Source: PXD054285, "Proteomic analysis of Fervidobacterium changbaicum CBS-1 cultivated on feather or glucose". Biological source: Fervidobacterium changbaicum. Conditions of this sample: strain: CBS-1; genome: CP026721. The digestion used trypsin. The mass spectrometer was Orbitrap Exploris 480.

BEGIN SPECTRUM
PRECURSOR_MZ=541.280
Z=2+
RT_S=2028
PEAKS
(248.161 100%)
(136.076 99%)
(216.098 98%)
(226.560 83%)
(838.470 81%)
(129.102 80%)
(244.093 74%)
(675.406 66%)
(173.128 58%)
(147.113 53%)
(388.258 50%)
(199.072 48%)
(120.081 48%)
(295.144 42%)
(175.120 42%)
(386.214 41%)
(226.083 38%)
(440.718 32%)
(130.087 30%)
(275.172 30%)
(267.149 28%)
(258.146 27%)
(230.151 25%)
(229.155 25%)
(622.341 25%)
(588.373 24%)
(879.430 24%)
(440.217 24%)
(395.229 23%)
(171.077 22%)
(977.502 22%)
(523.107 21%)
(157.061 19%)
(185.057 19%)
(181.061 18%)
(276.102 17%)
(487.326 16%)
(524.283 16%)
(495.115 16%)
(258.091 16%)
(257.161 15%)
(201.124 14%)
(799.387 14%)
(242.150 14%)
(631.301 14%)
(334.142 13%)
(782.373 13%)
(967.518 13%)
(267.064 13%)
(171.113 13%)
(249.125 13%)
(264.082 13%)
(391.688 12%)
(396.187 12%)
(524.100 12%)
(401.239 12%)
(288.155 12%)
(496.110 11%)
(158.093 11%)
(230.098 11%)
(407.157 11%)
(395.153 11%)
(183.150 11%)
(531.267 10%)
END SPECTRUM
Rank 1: NEYSTVLQK
Certainty: 0.99
Close rivals: n/a
Share of listed intensity explained: 43%
Cleavages seen: 8 of 8
Protein: Alpha-1,4 glucan phosphorylase (CBS1_06535, A0ABX5QUZ0)
Observed mass: 1080.545 Da
Order taken from the database: none
What each peak is: {"imm Y": 136.076, "a2": 216.098, "y7": 838.470, "y1-H2O": 129.102, "b2": 244.093, "y6": 675.406, "y1": 147.113, "y3": 388.258, "b2-H2O": 226.083, "y1-NH3": 130.087, "y2": 275.172, "y2-NH3": 258.146, "y5": 588.373, "y4": 487.326, "y2-H2O": 257.161, "y8": 967.518, "internal STVL": 401.239, "internal STV": 288.155, "b3": 407.157}